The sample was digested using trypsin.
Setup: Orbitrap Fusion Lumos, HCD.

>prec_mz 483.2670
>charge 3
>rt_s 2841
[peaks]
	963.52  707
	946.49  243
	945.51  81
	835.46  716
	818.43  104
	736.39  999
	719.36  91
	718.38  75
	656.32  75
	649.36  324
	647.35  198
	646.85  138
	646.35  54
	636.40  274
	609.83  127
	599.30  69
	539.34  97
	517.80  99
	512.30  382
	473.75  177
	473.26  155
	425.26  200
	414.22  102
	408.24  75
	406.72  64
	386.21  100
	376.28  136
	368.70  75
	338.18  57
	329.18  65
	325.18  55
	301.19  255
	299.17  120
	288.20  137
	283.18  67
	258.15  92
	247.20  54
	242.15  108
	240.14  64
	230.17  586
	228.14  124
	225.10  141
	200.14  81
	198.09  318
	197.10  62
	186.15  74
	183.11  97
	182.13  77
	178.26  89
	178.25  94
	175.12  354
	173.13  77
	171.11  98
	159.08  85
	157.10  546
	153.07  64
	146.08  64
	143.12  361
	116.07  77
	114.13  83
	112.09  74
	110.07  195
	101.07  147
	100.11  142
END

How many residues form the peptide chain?
A total of 14 residues.

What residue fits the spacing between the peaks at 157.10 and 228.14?
The step is 71.04; alanine (A) has residue mass 71.04 and matches it.

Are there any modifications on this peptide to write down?
No.

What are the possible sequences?
GVASGIQVSHSHIR, 99%

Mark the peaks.
m/z 736.39: y6
m/z 835.46: y7
m/z 963.52: y8
m/z 157.10: b2
m/z 512.30: y4
m/z 143.12: internal VA-CO
m/z 175.12: y1
m/z 649.36: y5
m/z 946.49: y8-NH3
m/z 425.26: y3
m/z 110.07: immonium H
m/z 473.75: y8-NH3++
m/z 473.26: y8-H2O++
m/z 101.07: immonium Q
m/z 225.10: internal SH
m/z 288.20: y2
m/z 228.14: b3
m/z 299.17: internal GIQ
m/z 242.15: internal IQ
m/z 818.43: y7-NH3
m/z 386.21: internal SGIQ
m/z 171.11: internal VA
m/z 258.15: internal VAS
m/z 719.36: y6-NH3
m/z 159.08: internal AS
m/z 200.14: a3
m/z 945.51: y8-H2O
m/z 718.38: y6-H2O
m/z 368.70: y6++
m/z 408.24: y3-NH3
m/z 112.09: immonium R-NH3
m/z 329.18: internal ASGI
m/z 240.14: internal VAS-H2O
m/z 197.10: internal SH-CO
m/z 338.18: internal SHI
m/z 325.18: y5++
m/z 646.35: y12++

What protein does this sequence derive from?
Large ribosomal subunit protein bL28 (rpmB, B8FS67), residues 11 to 24.